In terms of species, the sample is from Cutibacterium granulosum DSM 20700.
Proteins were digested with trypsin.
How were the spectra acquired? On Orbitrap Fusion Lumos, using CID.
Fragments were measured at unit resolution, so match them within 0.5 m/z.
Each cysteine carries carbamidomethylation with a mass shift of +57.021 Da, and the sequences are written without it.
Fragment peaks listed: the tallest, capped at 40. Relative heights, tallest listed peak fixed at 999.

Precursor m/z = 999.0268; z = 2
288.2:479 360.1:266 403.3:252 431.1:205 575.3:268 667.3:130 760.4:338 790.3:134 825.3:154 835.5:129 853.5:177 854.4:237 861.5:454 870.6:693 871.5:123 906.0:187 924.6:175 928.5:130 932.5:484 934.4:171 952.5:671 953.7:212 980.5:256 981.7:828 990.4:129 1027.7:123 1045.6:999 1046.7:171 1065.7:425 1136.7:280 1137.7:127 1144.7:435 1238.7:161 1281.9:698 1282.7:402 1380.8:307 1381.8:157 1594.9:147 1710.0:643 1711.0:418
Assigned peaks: y2 +IR (288.2); y3 +D (403.3); y5 +GD (575.3); y7 +GK (760.4); y8 +T (861.5); y9 +A (932.5); y10 +L (1045.6); y11 +V (1144.7); y12 +H (1281.9); y13 +V (1380.8); y16 2+ +PFD (870.6); y17 2+ +A (906.0); b8 (853.5); b9 +V (952.5); b10 +L (1065.7); b11 +A (1136.7); b16 (1594.9); b17 +D (1710.0); b8-H2O (835.5); b9-H2O (934.4); a9 (924.6); b9 iso1 (953.7); y10 iso1 (1046.7); b11 iso1 (1137.7); y12 iso1 (1282.7); y13 iso1 (1381.8); b17 iso1 (1711.0)
Suggested sequence: SVAPFDVHVLATGKGDDIR (99%)
Molecular formula: C88H141N25O28 | Intensity explained: 77% | Cleavages seen: 12 of 18 | Precursor neutral mass: 1996.039 Da | Residues the ladder does not order: S1-V2, P4-D6, G13-K14, G15-D16, I18-R19